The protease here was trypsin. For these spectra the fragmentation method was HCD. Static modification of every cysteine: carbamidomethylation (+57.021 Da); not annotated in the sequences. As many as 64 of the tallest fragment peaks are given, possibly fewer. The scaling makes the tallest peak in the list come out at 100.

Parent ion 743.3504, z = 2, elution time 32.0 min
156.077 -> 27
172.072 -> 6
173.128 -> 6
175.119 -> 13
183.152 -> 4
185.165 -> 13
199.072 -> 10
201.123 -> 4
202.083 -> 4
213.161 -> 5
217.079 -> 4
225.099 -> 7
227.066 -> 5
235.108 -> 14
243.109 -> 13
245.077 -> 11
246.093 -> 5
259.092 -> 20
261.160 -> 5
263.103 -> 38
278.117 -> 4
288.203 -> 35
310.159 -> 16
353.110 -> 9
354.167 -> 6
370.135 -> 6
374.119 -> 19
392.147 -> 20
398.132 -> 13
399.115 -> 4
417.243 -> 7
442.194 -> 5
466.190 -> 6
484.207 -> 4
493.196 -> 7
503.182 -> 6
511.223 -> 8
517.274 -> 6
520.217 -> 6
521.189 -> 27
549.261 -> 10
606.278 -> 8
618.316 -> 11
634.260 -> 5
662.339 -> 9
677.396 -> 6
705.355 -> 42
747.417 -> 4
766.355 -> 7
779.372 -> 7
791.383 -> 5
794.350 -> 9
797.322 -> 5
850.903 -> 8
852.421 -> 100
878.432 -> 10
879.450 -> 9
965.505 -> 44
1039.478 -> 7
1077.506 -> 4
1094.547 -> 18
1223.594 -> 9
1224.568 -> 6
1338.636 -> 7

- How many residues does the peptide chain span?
  The peptide is 12 residues long.

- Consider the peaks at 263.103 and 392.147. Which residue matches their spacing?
  A residue mass of 129.043, that of glutamate (E), matches the observed gap of 129.044.

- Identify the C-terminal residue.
  Arginine, written R.

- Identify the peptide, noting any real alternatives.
  FDEEIFSTNDLR - 99%

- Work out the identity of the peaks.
  175.119,y1
227.066,int. DE-H2O
235.108,a2
245.077,int. DE
259.092,int. EE
261.160,int. IF
263.103,b2
288.203,y2
374.119,int. DEE
392.147,b3
493.196,a4
503.182,b4-H2O
517.274,y4
521.189,b4
618.316,y5
705.355,y6
852.421,y7
965.505,y8
1094.547,y9
1223.594,y10
1338.636,y11

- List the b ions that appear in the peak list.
  b2, b3 and b4.

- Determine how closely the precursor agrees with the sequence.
  The calculated m/z comes out at 743.3464, for an error of +5.3 ppm.